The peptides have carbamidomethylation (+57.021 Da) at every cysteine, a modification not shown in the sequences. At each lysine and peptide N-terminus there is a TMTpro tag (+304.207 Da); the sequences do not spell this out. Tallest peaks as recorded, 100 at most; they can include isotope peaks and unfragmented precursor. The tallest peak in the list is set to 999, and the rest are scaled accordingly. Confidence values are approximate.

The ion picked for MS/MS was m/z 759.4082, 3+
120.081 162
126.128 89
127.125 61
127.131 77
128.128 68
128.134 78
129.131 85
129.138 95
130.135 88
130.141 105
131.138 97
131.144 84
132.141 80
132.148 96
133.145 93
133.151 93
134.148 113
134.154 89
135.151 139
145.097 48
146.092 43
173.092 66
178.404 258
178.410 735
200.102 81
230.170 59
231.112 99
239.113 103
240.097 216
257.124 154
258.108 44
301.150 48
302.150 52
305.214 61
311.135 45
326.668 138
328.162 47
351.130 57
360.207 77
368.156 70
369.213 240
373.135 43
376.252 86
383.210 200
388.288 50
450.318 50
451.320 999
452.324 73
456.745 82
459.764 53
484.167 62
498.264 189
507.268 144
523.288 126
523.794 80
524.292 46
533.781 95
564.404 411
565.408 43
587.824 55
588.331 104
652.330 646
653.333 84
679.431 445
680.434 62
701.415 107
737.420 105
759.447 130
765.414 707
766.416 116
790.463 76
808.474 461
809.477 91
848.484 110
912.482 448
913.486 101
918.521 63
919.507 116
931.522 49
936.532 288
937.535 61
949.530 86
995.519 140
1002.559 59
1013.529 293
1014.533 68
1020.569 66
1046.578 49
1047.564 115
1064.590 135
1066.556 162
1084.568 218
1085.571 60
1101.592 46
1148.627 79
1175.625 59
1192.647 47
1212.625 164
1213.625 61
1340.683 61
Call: AM(ox)EIFTAQQQEDIK
Estimated confidence: confident, 99%
Modified residues: oxidation on M2
Chemical formula: C87[13C]14H164N20[15N]4O32S
Calculated mass: 2275.2015 Da
Error: +0.5 ppm
Explained intensity: 77%
Bonds covered: 13 of 13
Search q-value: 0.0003
From protein: FAS-associated factor 1 (FAF1, Q9UNN5)
Residues: 483-496
Precursor neutral mass: 2275.203 Da
Stretches of unproven order: none
Identified fragments: 451.320: y1, 765.414: b4, 652.330: b3, 808.474: y4, 912.482: b5, 679.431: y3, 564.404: y2, 1013.529: b6, 936.532: y5, 1084.568: b7, 240.097: QE-H2O internal, 1212.625: b8, 120.081: imm F, 1066.556: b7-H2O, 257.124: QQ internal, 995.519: b6-H2O, 135.151: reporter, 1064.590: y6, 523.288: b2, 919.507: y5-NH3, 766.416: b4 M+1, 1047.564: y6-NH3, 134.148: reporter, 848.484: b5-CH4SO, 701.415: b4-CH4SO, 130.141: reporter, 737.420: a4, 588.331: b3-CH4SO, 913.486: b5 M+1, 131.138: reporter, 132.148: reporter, 129.138: reporter, 133.151: reporter, 133.145: reporter, 809.477: y4 M+1, 134.154: reporter, 126.128: reporter, 130.135: reporter, 376.252: b1, 949.530: b6-CH4SO, 129.131: reporter, 131.144: reporter, 653.333: b3 M+1, 200.102: AQ internal, 132.141: reporter, 1148.627: b8-CH4SO, 128.134: reporter, 127.131: reporter, 790.463: y4-H2O, 452.324: y1 M+1, 1014.533: b6 M+1, 128.128: reporter, 1020.569: b7-CH4SO, 173.092: TA internal, 918.521: y5-H2O, 680.434: y3 M+1, 1213.625: b8 M+1, 937.535: y5 M+1, 1340.683: b9, 305.214: cleaved tag, 127.125: reporter, 1085.571: b7 M+1, 1175.625: y7-NH3, 587.824: y7-H2O 2+, 459.764: y5-H2O 2+, 1046.578: y6-H2O, 145.097: TA-CO internal, 301.150: TAQ internal, 1192.647: y7, 328.162: AQQ internal, 524.292: b2 M+1, 258.108: QE internal, 565.408: y2 M+1, 373.135: QED internal

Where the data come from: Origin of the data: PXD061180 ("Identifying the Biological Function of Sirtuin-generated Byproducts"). The sample derives from Homo sapiens. Peptides were produced with trypsin as the protease. The spectra come from Orbitrap Fusion Lumos, and fragmentation was by HCD.